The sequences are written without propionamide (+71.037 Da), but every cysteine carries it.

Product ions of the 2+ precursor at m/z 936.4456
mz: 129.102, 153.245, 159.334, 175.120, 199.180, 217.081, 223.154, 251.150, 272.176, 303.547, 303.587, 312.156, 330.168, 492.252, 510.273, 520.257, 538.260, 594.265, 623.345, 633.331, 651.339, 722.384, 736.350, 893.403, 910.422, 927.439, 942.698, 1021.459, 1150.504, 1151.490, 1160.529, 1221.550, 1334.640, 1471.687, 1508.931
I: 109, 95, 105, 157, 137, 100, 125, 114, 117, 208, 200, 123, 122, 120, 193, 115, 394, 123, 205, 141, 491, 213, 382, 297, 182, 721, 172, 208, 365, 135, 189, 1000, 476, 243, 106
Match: ESLAHLAEQGLENSW(+31.99)R, probability 85%
Mods: dioxidation on W15; Precursor mass error: -2.3 ppm; Matched intensity: 72%; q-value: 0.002; From protein: Alanine--glyoxylate aminotransferase (AGXT, A7MBF1); Protein's organism: Bos taurus; Observed mass: 1870.877 Da; Order not fixed by the main ion series: E1-S2, G10-E12, N13-W15
Peaks accounted for: 175.12 y1; 217.08 b2; 223.15 HL-CO internal; 251.15 HL internal; 312.16 b3-H2O; 330.17 b3; 520.26 b5-H2O; 538.26 b5; 594.27 y4; 633.33 b6-H2O; 651.34 b6; 722.38 b7; 736.35 y12++; 893.40 y7; 927.44 precursor-H2O++; 1021.46 y8; 1150.50 y9; 1221.55 y10; 1334.64 y11; 1471.69 y12

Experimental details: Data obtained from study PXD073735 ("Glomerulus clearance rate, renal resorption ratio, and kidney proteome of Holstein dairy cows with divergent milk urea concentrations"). The sample was prepared from Bos taurus. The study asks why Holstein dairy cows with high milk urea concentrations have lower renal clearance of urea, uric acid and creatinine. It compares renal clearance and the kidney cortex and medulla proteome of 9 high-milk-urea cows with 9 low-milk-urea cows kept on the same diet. Conditions of this sample: strain: German Holstein; material: kidney cortex and medulla; medium: total mixed ration, 15% crude protein. The peptides result from digestion with trypsin. Instrument | Q Exactive HF.